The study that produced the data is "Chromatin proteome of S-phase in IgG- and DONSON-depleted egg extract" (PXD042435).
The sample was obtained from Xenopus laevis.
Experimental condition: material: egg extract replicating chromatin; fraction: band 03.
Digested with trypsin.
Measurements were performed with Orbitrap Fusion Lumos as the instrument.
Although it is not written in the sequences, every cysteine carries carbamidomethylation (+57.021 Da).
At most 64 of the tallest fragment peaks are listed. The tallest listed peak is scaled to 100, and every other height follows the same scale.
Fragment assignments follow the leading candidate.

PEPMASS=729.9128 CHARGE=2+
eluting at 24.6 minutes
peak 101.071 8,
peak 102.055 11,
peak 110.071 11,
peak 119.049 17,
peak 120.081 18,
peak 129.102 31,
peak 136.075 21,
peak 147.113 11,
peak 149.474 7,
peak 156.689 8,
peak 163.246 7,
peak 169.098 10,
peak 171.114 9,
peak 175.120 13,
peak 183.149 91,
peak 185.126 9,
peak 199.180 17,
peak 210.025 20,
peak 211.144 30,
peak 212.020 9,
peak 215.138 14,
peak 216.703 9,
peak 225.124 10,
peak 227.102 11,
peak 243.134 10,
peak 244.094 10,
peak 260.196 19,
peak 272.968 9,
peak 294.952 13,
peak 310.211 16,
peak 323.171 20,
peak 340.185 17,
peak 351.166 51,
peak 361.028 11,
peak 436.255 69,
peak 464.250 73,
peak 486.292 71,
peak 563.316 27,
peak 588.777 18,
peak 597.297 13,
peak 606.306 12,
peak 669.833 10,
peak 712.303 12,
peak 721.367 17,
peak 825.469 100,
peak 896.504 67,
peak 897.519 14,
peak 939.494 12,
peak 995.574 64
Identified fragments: [(147.113, "y(1)"), (260.196, "y(2)"), (486.292, "y(4)"), (825.469, "y(7)"), (896.504, "y(8)"), (995.574, "y(9)"), (351.166, "b(4)"), (464.250, "b(5)"), (563.316, "b(6)"), (129.102, "y(1)-H2O"), (323.171, "a(4)"), (436.255, "a(5)"), (169.098, "internal-AP"), (171.114, "internal-VA"), (183.149, "internal-PI-CO"), (211.144, "internal-PI"), (215.138, "internal-IE-CO"), (225.124, "internal-IE-H2O"), (227.102, "internal-EP"), (243.134, "internal-IE"), (310.211, "internal-PIV"), (340.185, "internal-PIE"), (101.071, "immonium Q"), (102.055, "immonium E")]
Interpretation: [Gln->pyro-Glu]-QAAPIVAPIEPEIK - 98%
Formula: C68H111N15O20 | Theoretical neutral mass: 1457.8130 Da | Mass error: -1.3 ppm | Share of listed intensity explained: 72% | Backbone bonds with an ion: 7 of 13 | Residues whose order the peaks leave open: Q1-P4, P8-E10, P11-E12